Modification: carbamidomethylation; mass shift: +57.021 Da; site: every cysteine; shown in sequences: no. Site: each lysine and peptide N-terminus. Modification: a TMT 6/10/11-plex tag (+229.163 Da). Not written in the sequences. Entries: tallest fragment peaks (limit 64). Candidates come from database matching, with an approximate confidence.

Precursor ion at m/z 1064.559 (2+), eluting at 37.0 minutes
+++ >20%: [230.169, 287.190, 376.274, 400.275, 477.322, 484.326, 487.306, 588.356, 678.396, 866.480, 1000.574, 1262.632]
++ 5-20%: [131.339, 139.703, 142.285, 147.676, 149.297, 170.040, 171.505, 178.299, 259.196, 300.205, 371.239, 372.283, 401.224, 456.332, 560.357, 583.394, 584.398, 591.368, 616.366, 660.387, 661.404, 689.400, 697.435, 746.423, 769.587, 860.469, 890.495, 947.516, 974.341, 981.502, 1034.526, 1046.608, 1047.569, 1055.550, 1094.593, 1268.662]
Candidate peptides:
1. GLSTTGNSSLN(+0.98)STSNTK - 99%
Mods: deamidation on N11
Molecular formula: C81[13C]8H152N22[15N]2O35
Calculated monoisotopic mass: 2127.1061 Da
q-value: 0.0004
Source protein: Zinc finger RNA-binding protein (Zfr, O88532)
Location: 468-484
Organism: Mus musculus
Interpreted peaks: 230.169 [cleaved tag] | 259.196 [a1] | 287.190 [b1] | 372.283 [a2] | 376.274 [y1] | 400.275 [b2] | 477.322 [y2] | 487.306 [b3] | 560.357 [a4] | 588.356 [b4] | 591.368 [y3] | 660.387 [y4-H2O] | 661.404 [a5] | 678.396 [y4] | 689.400 [b5] | 746.423 [b6] | 860.469 [b7] | 866.480 [y6] | 981.502 [y7] | 1034.526 [b9] | 1055.550 [precursor-H2O^2] | 1094.593 [y8] | 1262.632 [b11] | 1268.662 [y10]

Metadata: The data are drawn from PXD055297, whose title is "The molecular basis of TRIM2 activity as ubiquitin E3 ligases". Organisms in this study: Homo sapiens and Mus musculus. Proteolytic enzyme: trypsin. Fragmentation | HCD.